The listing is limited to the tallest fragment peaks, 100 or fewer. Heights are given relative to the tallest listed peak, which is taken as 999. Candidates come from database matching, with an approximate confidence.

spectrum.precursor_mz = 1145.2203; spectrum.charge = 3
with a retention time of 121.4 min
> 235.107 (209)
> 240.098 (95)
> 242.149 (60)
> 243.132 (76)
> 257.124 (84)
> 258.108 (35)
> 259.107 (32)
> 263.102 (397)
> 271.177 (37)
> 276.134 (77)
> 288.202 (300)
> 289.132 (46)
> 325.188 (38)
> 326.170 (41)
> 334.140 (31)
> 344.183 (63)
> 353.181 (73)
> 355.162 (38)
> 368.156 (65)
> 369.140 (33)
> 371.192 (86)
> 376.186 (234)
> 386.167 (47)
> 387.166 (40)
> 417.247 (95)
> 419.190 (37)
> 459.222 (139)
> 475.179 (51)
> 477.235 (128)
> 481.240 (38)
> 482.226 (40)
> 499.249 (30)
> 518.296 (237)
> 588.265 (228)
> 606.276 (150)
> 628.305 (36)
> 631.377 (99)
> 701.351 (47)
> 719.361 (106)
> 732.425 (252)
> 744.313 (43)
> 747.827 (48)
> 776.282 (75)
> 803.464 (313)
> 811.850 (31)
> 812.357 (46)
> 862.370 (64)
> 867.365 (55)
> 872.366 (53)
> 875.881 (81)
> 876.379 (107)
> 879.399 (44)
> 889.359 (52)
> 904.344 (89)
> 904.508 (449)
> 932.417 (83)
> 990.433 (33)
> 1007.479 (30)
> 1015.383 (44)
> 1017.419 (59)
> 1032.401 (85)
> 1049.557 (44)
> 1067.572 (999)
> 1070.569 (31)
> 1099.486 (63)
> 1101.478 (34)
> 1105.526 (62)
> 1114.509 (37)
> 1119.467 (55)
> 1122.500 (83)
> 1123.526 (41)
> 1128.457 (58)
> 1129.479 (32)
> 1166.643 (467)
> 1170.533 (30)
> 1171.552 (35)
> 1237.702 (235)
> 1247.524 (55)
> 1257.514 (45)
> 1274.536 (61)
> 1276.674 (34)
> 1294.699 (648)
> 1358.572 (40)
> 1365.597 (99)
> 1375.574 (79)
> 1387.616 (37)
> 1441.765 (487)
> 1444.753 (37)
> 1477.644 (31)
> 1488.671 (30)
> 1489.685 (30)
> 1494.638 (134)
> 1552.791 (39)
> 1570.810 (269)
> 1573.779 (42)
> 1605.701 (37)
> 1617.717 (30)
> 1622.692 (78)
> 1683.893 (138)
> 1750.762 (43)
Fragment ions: 288.20 y2, 417.25 y3, 518.30 y4, 631.38 y5, 732.43 y6, 803.46 y7, 904.51 y8, 1067.57 y9, 1166.64 y10, 1294.70 y12, 1441.77 y13, 1570.81 y14, 1683.89 y15, 263.10 b2, 376.19 b3, 477.24 b4, 606.28 b5, 719.36 b6, 879.40 b7, 1007.48 b8, 1365.60 b11, 1494.64 b12, 747.83 b12^2, 1622.69 b13, 811.85 b13^2, 1750.76 b14, 875.88 b14^2, 932.42 b15^2, 271.18 y2-NH3, 1049.56 y9-H2O, 1552.79 y14-H2O, 459.22 b4-H2O, 588.27 b5-H2O, 701.35 b6-H2O, 867.37 b14-NH3^2, 235.11 a2, 240.10 int. QE-H2O, 242.15 int. QL, 243.13 int. EI, 257.12 int. QQ, 258.11 int. QE, 276.13 int. FGA, 289.13 int. C(+57.02)K, 326.17 int. ITE-H2O, 334.14 int. EFG, 344.18 int. ITE, 353.18 int. QLE-H2O, 368.16 int. QEQ-H2O, 371.19 int. QLE, 386.17 int. QEQ, 499.25 int. EQQL, 812.36 b13^2 iso1, 876.38 b14^2 iso1
First choice: DFITEIC(+57.02)KDDQEQQLEFGAVYTATITEIR
Assignment confidence: very strong
Could also be: none
Mods: carbamidomethylation on C7 | Formula: C150H233N37O53S | Calculated mass: 3432.6395 Da | Precursor error: -0.1 ppm | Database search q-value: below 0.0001

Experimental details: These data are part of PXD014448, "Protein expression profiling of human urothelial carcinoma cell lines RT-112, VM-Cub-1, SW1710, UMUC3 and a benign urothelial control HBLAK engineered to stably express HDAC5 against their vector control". Organism: Homo sapiens. Sample details: strain: SW1710; material: cultured cells; genotype: HDAC5 overexpression (lentiviral); health: urothelial carcinoma; medium: DMEM GlutaMAX with 10% fetal calf serum. Protease: trypsin. Spectra were recorded on Q Exactive using HCD fragmentation.